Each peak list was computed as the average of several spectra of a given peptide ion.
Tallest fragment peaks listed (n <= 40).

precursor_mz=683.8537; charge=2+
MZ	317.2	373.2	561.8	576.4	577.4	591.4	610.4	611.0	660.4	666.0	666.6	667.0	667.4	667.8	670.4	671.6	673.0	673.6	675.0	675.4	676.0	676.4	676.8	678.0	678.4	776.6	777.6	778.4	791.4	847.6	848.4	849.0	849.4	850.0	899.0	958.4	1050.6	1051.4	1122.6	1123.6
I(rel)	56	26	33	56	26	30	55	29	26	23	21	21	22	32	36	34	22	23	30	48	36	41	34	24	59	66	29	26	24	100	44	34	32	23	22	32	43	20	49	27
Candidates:
  FPFQASLGSDIGK | 99%
PTMs: none
Theoretical neutral mass: 1365.6929 Da
Share of listed intensity explained: 55%
Residues the ladder does not order: F3-Q4, G8-D10, I11-K13
Ion assignments:
- y3, 317.2
- y11++, 561.8
- y6, 576.4
- y6 iso1, 577.4
- b5, 591.4
- y12++, 610.4
- b6-H2O, 660.4
- prec-H2O++, 675.0
- b6, 678.4
- y8, 776.6
- y8 iso1, 777.6
- b7, 791.4
- y9, 847.6
- y9 iso1, 848.4
- b10, 1050.6
- b10 iso1, 1051.4
- y11, 1122.6
- y11 iso1, 1123.6

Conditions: The sample was prepared from Danio rerio. Fragmentation was carried out by CID. Expect fragment mass errors of up to 0.5 m/z.